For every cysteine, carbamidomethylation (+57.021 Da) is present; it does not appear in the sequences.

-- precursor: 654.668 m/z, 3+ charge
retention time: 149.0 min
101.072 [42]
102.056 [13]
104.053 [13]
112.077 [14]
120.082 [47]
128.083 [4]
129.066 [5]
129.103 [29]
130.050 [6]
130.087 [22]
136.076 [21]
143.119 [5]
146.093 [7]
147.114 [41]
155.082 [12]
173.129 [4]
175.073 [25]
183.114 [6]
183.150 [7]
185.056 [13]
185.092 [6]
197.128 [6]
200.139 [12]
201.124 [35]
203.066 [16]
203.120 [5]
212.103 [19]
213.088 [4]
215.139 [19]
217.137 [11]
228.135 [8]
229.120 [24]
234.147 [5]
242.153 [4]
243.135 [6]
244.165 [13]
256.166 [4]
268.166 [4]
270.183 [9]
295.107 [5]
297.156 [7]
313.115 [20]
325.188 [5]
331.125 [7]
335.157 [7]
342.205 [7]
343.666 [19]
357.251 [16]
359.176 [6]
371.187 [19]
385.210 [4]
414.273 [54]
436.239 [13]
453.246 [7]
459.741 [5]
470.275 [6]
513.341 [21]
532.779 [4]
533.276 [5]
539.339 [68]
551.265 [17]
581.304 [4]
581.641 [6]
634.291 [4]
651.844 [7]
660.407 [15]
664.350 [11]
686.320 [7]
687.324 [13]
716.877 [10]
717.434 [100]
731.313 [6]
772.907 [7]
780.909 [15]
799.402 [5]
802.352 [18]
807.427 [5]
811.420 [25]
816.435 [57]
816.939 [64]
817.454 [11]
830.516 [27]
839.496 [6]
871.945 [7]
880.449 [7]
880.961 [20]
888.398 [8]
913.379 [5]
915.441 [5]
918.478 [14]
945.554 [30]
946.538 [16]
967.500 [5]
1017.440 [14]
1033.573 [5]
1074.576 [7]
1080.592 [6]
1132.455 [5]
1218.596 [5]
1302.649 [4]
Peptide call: DSQAQRMAEN[Deamidated]LGFVGPLK
Confidence in the match: 99%
Mods: deamidation on N10
Molecular formula: C84H136N24O28S
Backbone bonds with an ion: 14 of 17
Protein match: Succinate--CoA ligase [GDP-forming] subunit beta, mitochondrial (SUCLG2, Q96I99)
Taxon: Homo sapiens
Precursor neutral mass: 1960.982 Da
Matched peaks:
101.072: Imm-Q
102.056: Imm-E
104.053: Imm-M
120.082: Imm-F
129.103: y1-H2O
130.087: y1-NH3
147.114: y1
155.082: internal GP
175.073: a2
185.056: b2-H2O
201.124: internal N[Deamidated]L-CO
203.066: b2
229.120: internal N[Deamidated]L
268.166: internal GPL
313.115: b3-H2O
331.125: b3
335.157: b6-NH3++
343.666: b6++
357.251: y3
414.273: y4
513.341: y5
660.407: y6
686.320: b6
716.877: y13++
717.434: y7
780.909: y14++
807.427: y15-H2O++
816.435: y15++
816.939: y15++ isotope
830.516: y8
871.945: y16-NH3++
880.449: y16++
888.398: b8
945.554: y9
1017.440: b9
1074.576: y10
1132.455: b10

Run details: The analysed material came from Homo sapiens. The protease used was trypsin. The technique used to fragment the peptides was HCD.